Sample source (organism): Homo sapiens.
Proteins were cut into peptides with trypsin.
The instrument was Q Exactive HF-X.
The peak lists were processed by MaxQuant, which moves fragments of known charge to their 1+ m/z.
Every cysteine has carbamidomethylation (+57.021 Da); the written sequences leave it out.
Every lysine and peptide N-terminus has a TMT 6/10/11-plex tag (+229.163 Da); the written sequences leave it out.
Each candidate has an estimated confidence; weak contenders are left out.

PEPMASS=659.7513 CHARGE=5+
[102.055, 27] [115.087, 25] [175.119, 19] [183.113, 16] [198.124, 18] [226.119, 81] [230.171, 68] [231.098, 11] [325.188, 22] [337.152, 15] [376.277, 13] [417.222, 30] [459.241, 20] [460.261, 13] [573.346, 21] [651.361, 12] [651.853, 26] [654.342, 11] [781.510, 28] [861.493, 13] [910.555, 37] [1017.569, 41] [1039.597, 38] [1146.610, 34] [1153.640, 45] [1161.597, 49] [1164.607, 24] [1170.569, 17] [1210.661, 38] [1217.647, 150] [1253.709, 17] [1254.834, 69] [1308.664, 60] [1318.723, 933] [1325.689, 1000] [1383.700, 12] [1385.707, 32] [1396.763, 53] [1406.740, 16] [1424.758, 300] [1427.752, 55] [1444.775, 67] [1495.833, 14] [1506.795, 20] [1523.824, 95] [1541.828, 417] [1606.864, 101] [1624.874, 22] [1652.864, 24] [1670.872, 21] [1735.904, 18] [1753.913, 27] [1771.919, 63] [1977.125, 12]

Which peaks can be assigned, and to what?
* 1325.689 = b8
* 1541.828 = y12
* 1424.758 = b9
* 1217.647 = y9
* 1606.864 = b11-H2O
* 1523.824 = b10
* 226.119 = internal-PQ
* 230.171 = cleaved tag
* 1444.775 = y11
* 1771.919 = y14
* 1308.664 = b8-NH3
* 1427.752 = y11-NH3
* 1396.763 = a9
* 1153.640 = b6
* 1017.569 = y7
* 1210.661 = b7
* 1039.597 = b5
* 910.555 = b4
* 1146.610 = y8
* 417.222 = y4
* 781.510 = b3
* 1753.913 = b12
* 102.055 = Imm-E
* 1652.864 = y13-H2O
* 1624.874 = b11
* 325.188 = internal-PQV
* 1670.872 = y13
* 1506.795 = b10-NH3
* 175.119 = y1
* 1735.904 = b12-H2O
* 198.124 = internal-PQ-CO
* 1406.740 = b9-H2O
* 1495.833 = a10
* 654.342 = b8-H2O++
* 231.098 = internal-TE

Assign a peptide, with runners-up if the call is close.
KGHEENGDVVTEPQVAEKNEANGR, confident, 99%